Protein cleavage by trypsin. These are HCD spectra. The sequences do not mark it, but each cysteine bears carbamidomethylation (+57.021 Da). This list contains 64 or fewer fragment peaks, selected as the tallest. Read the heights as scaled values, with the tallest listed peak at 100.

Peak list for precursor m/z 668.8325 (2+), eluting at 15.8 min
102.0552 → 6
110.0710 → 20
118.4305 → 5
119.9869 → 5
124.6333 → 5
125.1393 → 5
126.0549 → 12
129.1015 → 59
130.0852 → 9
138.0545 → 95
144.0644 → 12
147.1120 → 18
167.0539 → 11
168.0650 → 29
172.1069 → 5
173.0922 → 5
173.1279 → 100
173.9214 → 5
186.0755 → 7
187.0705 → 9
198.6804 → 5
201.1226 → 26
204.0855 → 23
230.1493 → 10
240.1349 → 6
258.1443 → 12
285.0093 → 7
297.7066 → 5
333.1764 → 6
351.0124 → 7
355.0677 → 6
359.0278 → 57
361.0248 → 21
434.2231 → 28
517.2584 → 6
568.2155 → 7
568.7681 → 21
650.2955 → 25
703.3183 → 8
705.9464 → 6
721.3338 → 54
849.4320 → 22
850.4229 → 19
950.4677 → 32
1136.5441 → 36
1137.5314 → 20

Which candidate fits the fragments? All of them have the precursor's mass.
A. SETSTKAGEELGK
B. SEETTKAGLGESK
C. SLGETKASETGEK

C; SLGETKASETGEK. Count the b and y ions that match: 1 for A, 1 for B and 11 for C.

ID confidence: almost certain, 99%
Peak assignments:
mz,ion
102.0552,immonium E
129.1015,y1-H2O
130.0852,y1-NH3
147.1120,y1
173.1279,a2
187.0705,internal-GE
201.1226,b2
230.1493,a3
240.1349,b3-H2O
258.1443,b3
333.1764,y3
434.2231,y4
568.7681,y11 2+
650.2955,y6
703.3183,y7-H2O
721.3338,y7
849.4320,y8
950.4677,y9
1136.5441,y11